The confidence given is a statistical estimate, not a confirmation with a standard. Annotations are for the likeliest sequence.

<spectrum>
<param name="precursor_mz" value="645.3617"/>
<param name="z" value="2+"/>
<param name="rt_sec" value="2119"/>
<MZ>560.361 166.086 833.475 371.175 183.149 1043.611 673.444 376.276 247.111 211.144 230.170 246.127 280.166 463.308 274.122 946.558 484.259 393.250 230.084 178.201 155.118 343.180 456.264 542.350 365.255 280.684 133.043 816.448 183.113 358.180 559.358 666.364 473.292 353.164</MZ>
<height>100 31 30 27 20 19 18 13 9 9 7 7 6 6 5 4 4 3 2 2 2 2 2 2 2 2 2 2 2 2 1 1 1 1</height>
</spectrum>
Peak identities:
- y1, 376.276
- y2, 463.308
- y3, 560.361
- y4, 673.444
- y5, 833.475
- y6, 946.558
- y7, 1043.611
- b2, 247.111
- y3-H2O, 542.350
- y5-NH3, 816.448
- b2-CH4SO, 183.113
- b3-CH4SO, 280.166
- b4-CH4SO, 393.250
- b6-CH4SO, 666.364
- int. PI-CO, 183.149
- int. PI, 211.144
- int. IC(cam)-CO, 246.127
- int. IC(cam), 274.122
- int. M(ox)PI, 358.180
- int. PIC(cam), 371.175
- int. PIC(cam)L, 484.259
- Imm-C(cam), 133.043
- whole tag, 230.170
Top candidate: VM(ox)PIC(cam)LPSK(tmt) [firm, 99%]
PTMs: oxidation on M2, carbamidomethylation on C5 and a TMT 6/10/11-plex tag on K9; Elemental formula: C54[13C]4H101N12[15N]O15S2; Error: +0.2 ppm; Bond coverage: 7 of 8; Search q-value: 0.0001

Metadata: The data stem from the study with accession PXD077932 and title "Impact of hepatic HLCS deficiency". This sample is of Mus musculus origin. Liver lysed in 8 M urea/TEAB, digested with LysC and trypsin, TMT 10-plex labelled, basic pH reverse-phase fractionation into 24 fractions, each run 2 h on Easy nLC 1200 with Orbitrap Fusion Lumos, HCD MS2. Experimental condition: run type: fraction series; material: liver; genotype: Hlcs floxed; time: 24 h fasted; tmt mix: eGFP-injected control and iCre-injected Hlcs liver knockout; fraction: 2. The proteins were cleaved with trypsin. For these measurements the instrument was Orbitrap Fusion Lumos and fragmentation was done by HCD.